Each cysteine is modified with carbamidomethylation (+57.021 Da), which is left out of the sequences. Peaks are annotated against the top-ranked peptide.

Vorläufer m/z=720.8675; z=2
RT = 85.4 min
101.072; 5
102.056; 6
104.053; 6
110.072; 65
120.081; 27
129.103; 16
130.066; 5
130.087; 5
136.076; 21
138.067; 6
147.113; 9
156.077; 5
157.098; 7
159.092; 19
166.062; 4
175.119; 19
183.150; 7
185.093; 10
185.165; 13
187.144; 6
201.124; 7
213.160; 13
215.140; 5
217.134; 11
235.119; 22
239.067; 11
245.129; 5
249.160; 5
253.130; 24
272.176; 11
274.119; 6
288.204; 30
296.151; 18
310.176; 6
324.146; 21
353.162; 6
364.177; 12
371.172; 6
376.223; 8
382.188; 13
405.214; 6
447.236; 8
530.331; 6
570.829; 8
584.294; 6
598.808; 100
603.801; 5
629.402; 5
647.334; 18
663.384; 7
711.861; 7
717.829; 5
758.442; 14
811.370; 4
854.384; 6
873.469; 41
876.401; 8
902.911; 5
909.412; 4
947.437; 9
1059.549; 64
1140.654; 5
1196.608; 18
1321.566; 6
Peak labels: y1 (175.119); y2 (288.204); y4 (530.331); y5 (629.402); y6 (758.442); y7 (873.469); y8 (1059.549); y9 (1196.608); y9²⁺ (598.808); y10²⁺ (647.334); b2 (245.129); b3 (382.188); b3-H2O (364.177); a2 (217.134); parent-H2O²⁺ (711.861); VL-CO internal (185.165); VL internal (213.160); PH internal (235.119); HW-CO internal (296.151); HW internal (324.146); E immonium (102.056); H immonium (110.072); F immonium (120.081); W immonium (159.092)
Proposed peptide: FPHWDEVLELR, probability 99%
Mass error: +0.5 ppm | Explained intensity: 66% | Organism: Homo sapiens | Observed mass: 1439.720 Da | Residues the ladder does not order: L8-E9

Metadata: The sample comes from Homo sapiens. Conditions of this sample: material: bladder tissue; method: LC-MS/MS, Q Exactive HF. enzyme=trypsin. Precursors were fragmented using HCD.